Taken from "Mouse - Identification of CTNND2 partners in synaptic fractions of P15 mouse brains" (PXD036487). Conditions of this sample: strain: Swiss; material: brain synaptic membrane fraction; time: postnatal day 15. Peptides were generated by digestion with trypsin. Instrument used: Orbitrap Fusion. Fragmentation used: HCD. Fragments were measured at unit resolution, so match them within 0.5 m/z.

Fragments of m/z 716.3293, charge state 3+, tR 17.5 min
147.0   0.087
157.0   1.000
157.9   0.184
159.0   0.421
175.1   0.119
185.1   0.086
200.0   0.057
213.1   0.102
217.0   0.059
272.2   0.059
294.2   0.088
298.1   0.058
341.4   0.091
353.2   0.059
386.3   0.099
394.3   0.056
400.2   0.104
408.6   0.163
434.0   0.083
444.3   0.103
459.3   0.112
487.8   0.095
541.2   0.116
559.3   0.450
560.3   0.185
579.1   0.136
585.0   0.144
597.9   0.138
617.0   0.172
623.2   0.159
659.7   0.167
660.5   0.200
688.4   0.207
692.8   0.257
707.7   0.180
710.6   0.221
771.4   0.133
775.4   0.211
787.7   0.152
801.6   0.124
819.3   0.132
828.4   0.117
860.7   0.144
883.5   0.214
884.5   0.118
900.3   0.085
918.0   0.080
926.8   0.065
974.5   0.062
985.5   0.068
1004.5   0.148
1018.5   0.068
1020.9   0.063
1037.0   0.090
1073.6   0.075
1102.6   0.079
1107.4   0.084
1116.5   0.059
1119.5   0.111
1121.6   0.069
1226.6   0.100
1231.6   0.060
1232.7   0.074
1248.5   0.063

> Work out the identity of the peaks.
175.1: y1 +R; 688.4: y5; 459.3: y7^2 +TQ; 1004.5: y8 +S; 1119.5: y9 +D; 1248.5: y10 +E; 444.3: b4; 559.3: b5 +D; 771.4: b7 +PD; 386.3: b7^2; 157.0: y1-H2O; 1102.6: y9-NH3; 1231.6: y10-NH3; 541.2: b5-H2O; 710.6: prec-H2O^3; 159.0: W immonium

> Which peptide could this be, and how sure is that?
REGTDPDQEDSTQAWQKR 0.99

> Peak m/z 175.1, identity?
mz=175.1; ion=y1; description=the last residue (R), charge 1+

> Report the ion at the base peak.
m/z 157.0, ion y1-H2O, the last residue (R), charge 1+ after loss of water.

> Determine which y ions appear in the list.
y1, y5, y7, y8, y9 and y10.

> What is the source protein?
Capping protein, Arp2/3 and myosin-I linker protein 3 (Carmil3, Q3UFQ8), residues 1174 to 1191.